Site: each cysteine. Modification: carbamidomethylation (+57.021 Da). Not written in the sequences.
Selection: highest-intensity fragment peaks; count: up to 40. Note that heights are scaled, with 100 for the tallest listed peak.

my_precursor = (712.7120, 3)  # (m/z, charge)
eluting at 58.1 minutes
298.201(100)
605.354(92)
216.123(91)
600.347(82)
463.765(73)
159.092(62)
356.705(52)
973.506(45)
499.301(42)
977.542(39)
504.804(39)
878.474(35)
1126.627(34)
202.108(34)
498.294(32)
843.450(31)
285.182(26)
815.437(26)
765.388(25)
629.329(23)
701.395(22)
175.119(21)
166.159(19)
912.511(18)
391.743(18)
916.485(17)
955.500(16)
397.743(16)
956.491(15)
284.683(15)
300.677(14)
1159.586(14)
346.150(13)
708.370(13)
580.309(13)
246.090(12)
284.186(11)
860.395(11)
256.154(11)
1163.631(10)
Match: LTDLHQGIVWGTNTPQTVR (99%)
Modifications: none; Chemical formula: C94H150N28O29; Mass error: +0.9 ppm; Protein's organism: Ectocarpus siliculosus; Observed mass: 2135.114 Da; Order not shown by the fragments: L1-H5, P15-V18
Annotated peaks:
- 600.347: y5
- 159.092: imm W
- 973.506: y9
- 977.542: b9
- 878.474: b8
- 815.437: y7
- 765.388: b7
- 701.395: y6
- 175.119: y1
- 916.485: y8
- 955.500: y9-H2O
- 300.677: y5 2+
- 1159.586: y10
- 708.370: b6
- 580.309: b5
- 1163.631: b10

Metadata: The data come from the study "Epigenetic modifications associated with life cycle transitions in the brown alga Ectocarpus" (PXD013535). The sample comes from Ectocarpus siliculosus. Proteins were cut into peptides with trypsin. MS2 spectra: HCD, acquired on Q Exactive HF-X.